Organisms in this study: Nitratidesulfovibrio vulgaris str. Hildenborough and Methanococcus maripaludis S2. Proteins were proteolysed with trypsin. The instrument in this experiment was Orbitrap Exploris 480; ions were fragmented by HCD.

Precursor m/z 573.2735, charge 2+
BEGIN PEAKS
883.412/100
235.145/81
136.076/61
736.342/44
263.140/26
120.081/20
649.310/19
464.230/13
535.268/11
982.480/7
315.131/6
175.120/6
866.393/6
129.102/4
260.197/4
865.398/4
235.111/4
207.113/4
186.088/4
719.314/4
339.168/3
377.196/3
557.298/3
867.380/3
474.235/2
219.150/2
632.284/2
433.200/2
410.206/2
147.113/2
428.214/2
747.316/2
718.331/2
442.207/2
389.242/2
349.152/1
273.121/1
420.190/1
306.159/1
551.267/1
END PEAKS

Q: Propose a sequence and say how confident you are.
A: YVFSNASAMR
Confidence: high

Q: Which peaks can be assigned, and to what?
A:
* 175.120 = y1
* 306.159 = y2
* 377.196 = y3
* 464.230 = y4
* 535.268 = y5
* 649.310 = y6
* 736.342 = y7
* 883.412 = y8
* 442.207 = y8 2+
* 982.480 = y9
* 263.140 = b2
* 410.206 = b3
* 632.284 = y6-NH3
* 718.331 = y7-H2O
* 719.314 = y7-NH3
* 865.398 = y8-H2O
* 866.393 = y8-NH3
* 433.200 = y8-H2O 2+
* 235.145 = a2
* 186.088 = int. NA
* 273.121 = int. SNA
* 349.152 = int. FSN
* 420.190 = int. FSNA
* 120.081 = imm(F)
* 136.076 = imm(Y)

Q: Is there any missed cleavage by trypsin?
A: Missed sites: 0.

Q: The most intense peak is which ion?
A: Identity of m/z 883.412: y8 - the last 8 residues (FSNASAMR), charge 1+.

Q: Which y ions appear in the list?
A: y1, y2, y3, y4, y5, y6, y7, y8 and y9.

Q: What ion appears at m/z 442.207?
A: For m/z 442.207, the assignment is y8 2+: the last 8 residues (FSNASAMR), charge 2+.